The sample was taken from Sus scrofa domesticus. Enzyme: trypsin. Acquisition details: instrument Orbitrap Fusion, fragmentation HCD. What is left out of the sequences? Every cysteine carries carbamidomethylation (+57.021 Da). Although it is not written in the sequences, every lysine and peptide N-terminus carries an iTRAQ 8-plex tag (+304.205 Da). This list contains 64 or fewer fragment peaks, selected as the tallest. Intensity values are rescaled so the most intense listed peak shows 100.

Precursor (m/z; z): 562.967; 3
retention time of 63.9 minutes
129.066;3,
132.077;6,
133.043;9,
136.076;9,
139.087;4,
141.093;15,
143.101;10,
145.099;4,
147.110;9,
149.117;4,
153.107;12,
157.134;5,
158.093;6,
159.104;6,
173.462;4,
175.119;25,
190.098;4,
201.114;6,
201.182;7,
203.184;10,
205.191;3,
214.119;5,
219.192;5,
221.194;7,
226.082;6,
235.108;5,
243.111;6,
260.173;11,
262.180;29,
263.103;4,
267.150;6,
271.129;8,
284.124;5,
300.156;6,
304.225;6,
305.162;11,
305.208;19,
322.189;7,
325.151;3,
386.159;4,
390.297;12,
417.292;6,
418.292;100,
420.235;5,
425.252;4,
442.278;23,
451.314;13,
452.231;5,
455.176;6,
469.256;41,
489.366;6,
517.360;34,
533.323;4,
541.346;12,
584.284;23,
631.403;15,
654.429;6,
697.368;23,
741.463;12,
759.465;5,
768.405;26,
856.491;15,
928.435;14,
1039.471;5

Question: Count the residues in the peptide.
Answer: The peptide is 11 residues long.

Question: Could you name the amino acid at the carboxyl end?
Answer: R (arginine).

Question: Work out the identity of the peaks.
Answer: 469.256 is y3 | 517.360 is b2 | 768.405 is y6 | 175.119 is y1 | 584.284 is y4 | 697.368 is y5 | 631.403 is b3 | 928.435 is y7 | 741.463 is b4-H2O | 305.162 is y2-NH3 | 133.043 is imm. C(cam) | 322.189 is y2 | 243.111 is int NQ | 489.366 is a2 | 158.093 is y1-NH3 | 300.156 is int ALD | 452.231 is y3-NH3 | 759.465 is b4 | 214.119 is int VN | 1039.471 is y8-NH3 | 235.108 is int DF-CO | 263.103 is int DF

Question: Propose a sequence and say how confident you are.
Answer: LVNQCALDFFR
Certainty: 99%
Runners-up: none found

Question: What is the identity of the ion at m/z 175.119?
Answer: The peak at m/z 175.119 is y1: the last residue (R), charge 1+.

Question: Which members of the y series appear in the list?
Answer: y1, y2, y3, y4, y5, y6 and y7.

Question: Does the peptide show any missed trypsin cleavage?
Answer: No site was missed.